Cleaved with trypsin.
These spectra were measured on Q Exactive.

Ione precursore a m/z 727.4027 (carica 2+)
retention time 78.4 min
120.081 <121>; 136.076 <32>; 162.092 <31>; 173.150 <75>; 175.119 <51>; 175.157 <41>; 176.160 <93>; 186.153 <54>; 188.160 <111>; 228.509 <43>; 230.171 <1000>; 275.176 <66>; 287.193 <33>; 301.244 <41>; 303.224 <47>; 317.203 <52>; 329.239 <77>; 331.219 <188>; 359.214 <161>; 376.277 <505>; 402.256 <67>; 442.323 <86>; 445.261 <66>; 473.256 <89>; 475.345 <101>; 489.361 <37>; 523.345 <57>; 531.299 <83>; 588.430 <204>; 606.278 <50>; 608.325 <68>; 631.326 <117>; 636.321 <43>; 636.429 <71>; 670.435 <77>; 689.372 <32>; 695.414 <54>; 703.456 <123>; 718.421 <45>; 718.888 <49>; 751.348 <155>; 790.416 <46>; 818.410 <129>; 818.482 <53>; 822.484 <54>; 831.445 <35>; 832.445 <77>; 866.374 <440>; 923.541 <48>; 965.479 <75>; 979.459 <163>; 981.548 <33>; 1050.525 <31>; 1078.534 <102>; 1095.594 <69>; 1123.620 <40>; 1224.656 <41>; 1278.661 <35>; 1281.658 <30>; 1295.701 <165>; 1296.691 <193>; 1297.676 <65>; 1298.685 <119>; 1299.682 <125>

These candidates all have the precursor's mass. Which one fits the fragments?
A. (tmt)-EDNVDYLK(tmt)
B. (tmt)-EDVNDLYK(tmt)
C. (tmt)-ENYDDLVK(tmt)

(C)
Series b and y, matched ions: 5 for A, 4 for B and 14 for C.

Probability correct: 99%
Fragment annotation: Y immonium at 136.08, whole tag at 230.17, a1 at 331.22, b1 at 359.21, y1 at 376.28, a2 at 445.26, b2 at 473.26, y2 at 475.35, y3 at 588.43, a3 at 608.33, b3 at 636.32, y4 at 703.46, prec-NH3^2+ at 718.89, b4 at 751.35, y5 at 818.48, b5 at 866.37, b6 at 979.46, y6 at 981.55, b7 at 1078.53, y7 at 1095.59